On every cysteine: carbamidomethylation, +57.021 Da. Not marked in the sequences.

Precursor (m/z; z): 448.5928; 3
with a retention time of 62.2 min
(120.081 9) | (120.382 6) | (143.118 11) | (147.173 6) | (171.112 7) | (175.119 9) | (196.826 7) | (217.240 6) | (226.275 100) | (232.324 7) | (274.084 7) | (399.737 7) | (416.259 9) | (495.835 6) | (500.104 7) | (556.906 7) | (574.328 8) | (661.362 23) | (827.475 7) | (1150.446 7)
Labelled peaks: 175.119 -> y1 | 416.259 -> y4 | 574.328 -> y6 | 661.362 -> y7 | 171.112 -> b2 | 143.118 -> a2
Peptide call: VATVQALSGTGALR, probability 90%
Modifications: none
Monoisotopic mass: 1342.7569 Da
Matched intensity: 26%
Bonds covered: 5 of 13
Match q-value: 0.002
Protein's organism: Chlamydomonas reinhardtii

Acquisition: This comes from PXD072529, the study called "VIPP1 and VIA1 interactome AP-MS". Species in the dataset: Synechocystis sp. PCC 6803 and Chlamydomonas reinhardtii. Sample conditions: extract: co-immunoprecipitation eluate, in-gel trypsin digest. The digest was prepared with trypsin. Fragmentation was done with HCD.